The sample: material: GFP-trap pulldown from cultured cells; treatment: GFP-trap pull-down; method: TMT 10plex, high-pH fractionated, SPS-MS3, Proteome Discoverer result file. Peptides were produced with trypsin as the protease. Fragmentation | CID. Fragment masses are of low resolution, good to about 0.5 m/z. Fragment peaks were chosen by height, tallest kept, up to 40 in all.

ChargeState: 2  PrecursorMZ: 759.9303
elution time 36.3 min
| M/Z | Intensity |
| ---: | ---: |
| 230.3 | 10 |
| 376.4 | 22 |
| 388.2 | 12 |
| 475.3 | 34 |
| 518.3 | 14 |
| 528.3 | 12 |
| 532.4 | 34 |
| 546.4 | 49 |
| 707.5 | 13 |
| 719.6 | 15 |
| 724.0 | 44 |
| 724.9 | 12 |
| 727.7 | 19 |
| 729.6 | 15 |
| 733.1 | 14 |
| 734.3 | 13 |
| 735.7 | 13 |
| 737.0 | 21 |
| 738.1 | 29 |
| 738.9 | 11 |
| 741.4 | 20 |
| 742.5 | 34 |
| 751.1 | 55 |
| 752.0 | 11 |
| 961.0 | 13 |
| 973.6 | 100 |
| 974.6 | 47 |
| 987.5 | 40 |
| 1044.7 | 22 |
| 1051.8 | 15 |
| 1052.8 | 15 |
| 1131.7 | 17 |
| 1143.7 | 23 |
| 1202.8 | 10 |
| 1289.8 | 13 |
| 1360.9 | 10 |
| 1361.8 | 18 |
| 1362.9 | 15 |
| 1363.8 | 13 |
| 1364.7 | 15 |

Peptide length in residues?
The peptide has 11 residues.

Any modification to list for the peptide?
Yes. Modification list: a TMT 6/10/11-plex tag on the N-terminus and a TMT 6/10/11-plex tag on K11.

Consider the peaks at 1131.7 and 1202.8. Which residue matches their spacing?
The gap equals 71.1 and corresponds to alanine (A), which has a residue mass of 71.0.

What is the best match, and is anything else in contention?
[+229.1629]-SASAPNTEGVK[+229.1629] (high, 99%)

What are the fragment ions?
y1: 376.4
b2: 388.2
b3 or y2: 475.3
a4: 518.3
b4-H2O: 528.3
y3: 532.4
b4: 546.4
p-H2O++: 751.1
y7: 973.6
y7 isotope: 974.6
b8: 987.5
y8 or b9: 1044.7
y9: 1131.7
b10: 1143.7
y10: 1202.8

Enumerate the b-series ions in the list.
b2, b4, b8 and b10.

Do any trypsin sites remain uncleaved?
Zero.